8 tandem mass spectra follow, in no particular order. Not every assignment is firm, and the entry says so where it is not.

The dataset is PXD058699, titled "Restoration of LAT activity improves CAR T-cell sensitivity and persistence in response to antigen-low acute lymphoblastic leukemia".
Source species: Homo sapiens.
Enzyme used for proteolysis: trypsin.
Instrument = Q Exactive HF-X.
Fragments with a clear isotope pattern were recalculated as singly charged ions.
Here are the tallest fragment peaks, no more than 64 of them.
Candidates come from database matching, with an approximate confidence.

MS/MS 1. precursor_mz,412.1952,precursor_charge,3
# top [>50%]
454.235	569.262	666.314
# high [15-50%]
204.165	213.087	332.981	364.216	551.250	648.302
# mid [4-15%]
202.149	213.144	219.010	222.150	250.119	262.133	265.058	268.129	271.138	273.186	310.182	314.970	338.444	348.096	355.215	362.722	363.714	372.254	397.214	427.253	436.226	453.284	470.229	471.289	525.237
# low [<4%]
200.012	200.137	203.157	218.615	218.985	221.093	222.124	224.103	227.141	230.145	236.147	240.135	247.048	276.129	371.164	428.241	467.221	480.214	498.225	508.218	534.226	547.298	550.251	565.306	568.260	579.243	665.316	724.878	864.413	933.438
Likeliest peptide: AK[Label:2H(4)]S[Phospho]PTPDGSER[Label:13C(6)]
Certainty: 0.95
Monoisotopic mass: 1233.5636 Da; Precursor error: +0.2 ppm; Bond coverage: 7 of 10; Taxon: Homo sapiens
Ions assigned: 310.182 [y_2], 397.214 [y_3], 454.235 [y_4], 864.413 [y_8], 204.165 [b_2], 371.164 [b_3], 569.262 [b_5], 666.314 [b_6], 436.226 [y_4-H2O], 218.615 [y_4-H2O(2+)], 933.438 [y_9-H3PO4], 467.221 [y_9-H3PO4(2+)], 273.186 [b_3-H3PO4], 471.289 [b_5-H3PO4], 551.250 [b_5-H2O], 236.147 [b_5-H3PO4(2+)], 276.129 [b_5-H2O(2+)], 648.302 [b_6-H2O], 213.087 [PD internal], 247.048 [S[Phospho]P-H2O internal], 265.058 [S[Phospho]P internal], 498.225 [K[Label:2H(4)]S[Phospho]PT internal]

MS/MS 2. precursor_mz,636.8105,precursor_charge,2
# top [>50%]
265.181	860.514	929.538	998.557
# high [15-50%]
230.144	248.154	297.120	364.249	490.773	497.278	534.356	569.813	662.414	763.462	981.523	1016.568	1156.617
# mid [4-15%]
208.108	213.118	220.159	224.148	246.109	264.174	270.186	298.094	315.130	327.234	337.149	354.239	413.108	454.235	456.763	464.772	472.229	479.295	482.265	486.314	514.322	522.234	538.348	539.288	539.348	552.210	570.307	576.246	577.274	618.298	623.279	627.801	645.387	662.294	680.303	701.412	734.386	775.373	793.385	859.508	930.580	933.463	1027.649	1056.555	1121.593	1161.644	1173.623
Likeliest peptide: TGSS[Phospho]PTQGIVNK[Label:2H(4)]
Certainty: 0.95
Monoisotopic mass: 1271.6061 Da; Precursor error: +0.3 ppm; Bond coverage: 7 of 11; Taxon: Homo sapiens
Ions assigned: 265.181 [y_2], 364.249 [y_3], 534.356 [y_5], 662.414 [y_6], 763.462 [y_7], 860.514 [y_8], 246.109 [b_3], 413.108 [b_4], 248.154 [y_2-NH3], 645.387 [y_6-NH3], 929.538 [y_9-H3PO4], 1016.568 [y_10-H3PO4], 315.130 [b_4-H3PO4], 627.801 [p-H2O(2+)]

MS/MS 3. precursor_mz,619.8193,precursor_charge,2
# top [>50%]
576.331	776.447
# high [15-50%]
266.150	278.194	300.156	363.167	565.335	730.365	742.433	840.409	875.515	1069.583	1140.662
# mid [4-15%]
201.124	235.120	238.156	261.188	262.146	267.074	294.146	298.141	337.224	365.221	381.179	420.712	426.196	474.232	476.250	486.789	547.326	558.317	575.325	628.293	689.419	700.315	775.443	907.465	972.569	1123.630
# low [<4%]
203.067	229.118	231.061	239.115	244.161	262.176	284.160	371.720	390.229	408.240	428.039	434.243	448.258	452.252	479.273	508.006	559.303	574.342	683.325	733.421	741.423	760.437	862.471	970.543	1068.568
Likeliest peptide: VS[Phospho]PVSIPAEQK[Label:2H(4)]
Certainty: 0.99
Monoisotopic mass: 1237.6257 Da; Precursor error: -1.4 ppm; Bond coverage: 7 of 10; Taxon: Homo sapiens
Ions assigned: 408.240 [y_3], 479.273 [y_4], 576.331 [y_5], 689.419 [y_6], 776.447 [y_7], 875.515 [y_8], 972.569 [y_9], 486.789 [y_9(2+)], 267.074 [b_2], 261.188 [y_2-H2O], 390.229 [y_3-H2O], 558.317 [y_5-H2O], 559.303 [y_5-NH3], 266.150 [b_3-H3PO4], 365.221 [b_4-H3PO4], 452.252 [b_5-H3PO4], 565.335 [b_6-H3PO4], 733.421 [b_8-H3PO4], 862.471 [b_9-H3PO4], 284.160 [PVS internal], 298.141 [PAE internal], 426.196 [PAEQ internal]

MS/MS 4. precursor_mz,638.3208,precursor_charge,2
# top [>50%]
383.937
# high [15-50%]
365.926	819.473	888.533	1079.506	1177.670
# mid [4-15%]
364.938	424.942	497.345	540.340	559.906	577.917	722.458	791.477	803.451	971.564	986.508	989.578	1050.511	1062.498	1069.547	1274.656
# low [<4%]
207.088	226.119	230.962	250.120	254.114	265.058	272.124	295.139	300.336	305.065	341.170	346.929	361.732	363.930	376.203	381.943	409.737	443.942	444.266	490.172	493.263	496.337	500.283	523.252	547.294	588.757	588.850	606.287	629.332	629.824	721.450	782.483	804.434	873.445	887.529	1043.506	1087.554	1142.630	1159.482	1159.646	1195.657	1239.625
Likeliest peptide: TSTPS[Phospho]PQPSK[Label:2H(4)]R[Label:13C(6)]
Certainty: 0.99
Monoisotopic mass: 1274.6265 Da; Precursor error: +0.4 ppm; Bond coverage: 4 of 10; Taxon: Homo sapiens
Ions assigned: 497.345 [y_4], 722.458 [y_6], 361.732 [y_6(2+)], 986.508 [y_8], 1087.554 [y_9], 791.477 [y_7-H3PO4], 888.533 [y_8-H3PO4], 989.578 [y_9-H3PO4], 1069.547 [y_9-H2O], 272.124 [b_3-H2O], 490.172 [PS[Phospho]PQ internal]

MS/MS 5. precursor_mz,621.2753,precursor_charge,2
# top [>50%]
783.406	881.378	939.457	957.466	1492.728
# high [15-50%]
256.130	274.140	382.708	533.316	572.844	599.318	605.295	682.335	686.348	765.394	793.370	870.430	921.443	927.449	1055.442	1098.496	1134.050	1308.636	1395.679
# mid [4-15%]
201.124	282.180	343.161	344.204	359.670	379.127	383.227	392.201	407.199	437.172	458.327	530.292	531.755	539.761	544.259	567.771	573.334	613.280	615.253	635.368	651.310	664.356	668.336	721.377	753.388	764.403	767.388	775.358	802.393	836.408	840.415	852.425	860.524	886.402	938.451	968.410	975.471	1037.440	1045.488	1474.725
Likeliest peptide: SVSSPSS[Phospho]FTMK[Label:2H(4)]
Certainty: 0.85
Other contenders: SVSSPS[Phospho]SFTMK[Label:2H(4)] (prob. 0.15)
The fragments leave the site open.
Monoisotopic mass: 1240.5349 Da; Precursor error: +1.0 ppm; Bond coverage: 6 of 10; Taxon: Homo sapiens
Ions assigned, taking the likeliest candidate: 282.180 [y_2], 383.227 [y_3], 530.292 [y_4], 881.378 [y_7], 968.410 [y_8], 1055.442 [y_9], 274.140 [b_3], 599.318 [y_5-H3PO4], 686.348 [y_6-H3PO4], 783.406 [y_7-H3PO4], 392.201 [y_7-H3PO4(2+)], 870.430 [y_8-H3PO4], 957.466 [y_9-H3PO4], 1037.440 [y_9-H2O], 256.130 [b_3-H2O], 343.161 [b_4-H2O]

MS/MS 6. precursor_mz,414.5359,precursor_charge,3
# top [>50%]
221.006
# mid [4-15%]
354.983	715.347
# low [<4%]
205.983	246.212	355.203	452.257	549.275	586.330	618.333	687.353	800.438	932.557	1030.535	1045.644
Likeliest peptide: LK[Label:2H(4)]LS[Phospho]PS[Phospho]PSSR[Label:13C(6)]
Certainty: 0.90
Monoisotopic mass: 1240.5863 Da; Precursor error: -0.4 ppm; Bond coverage: 3 of 9
Ions assigned: 355.203 [y_3], 452.257 [y_4], 246.212 [b_2], 618.333 [y_6-H3PO4], 1030.535 [y_9-H3PO4]

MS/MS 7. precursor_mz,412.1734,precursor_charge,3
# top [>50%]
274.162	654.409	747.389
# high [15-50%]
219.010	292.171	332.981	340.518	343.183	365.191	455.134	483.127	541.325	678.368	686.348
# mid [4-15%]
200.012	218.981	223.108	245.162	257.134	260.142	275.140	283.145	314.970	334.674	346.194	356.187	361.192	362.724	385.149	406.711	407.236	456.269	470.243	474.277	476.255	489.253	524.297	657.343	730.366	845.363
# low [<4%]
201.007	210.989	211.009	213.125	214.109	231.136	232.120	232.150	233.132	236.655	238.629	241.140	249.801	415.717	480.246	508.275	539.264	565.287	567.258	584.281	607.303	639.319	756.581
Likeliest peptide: no reliable match

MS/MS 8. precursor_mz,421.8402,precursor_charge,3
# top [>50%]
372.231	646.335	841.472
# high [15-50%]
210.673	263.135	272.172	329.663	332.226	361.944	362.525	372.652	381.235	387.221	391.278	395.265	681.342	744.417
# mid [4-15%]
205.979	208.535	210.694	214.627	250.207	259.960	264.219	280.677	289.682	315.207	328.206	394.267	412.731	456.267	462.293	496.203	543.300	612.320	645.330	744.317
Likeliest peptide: R[Label:13C(6)]SHS[Phospho]S[Phospho]SQFR[Label:13C(6)]
Certainty: 0.75
Other contenders: R[Label:13C(6)]SHS[Phospho]SS[Phospho]QFR[Label:13C(6)] (prob. 0.05)
The fragments leave the site open.
Ions assigned, taking the likeliest candidate: 328.206 [y_2], 456.267 [y_3], 543.300 [y_4], 387.221 [b_3], 612.320 [y_5-H3PO4]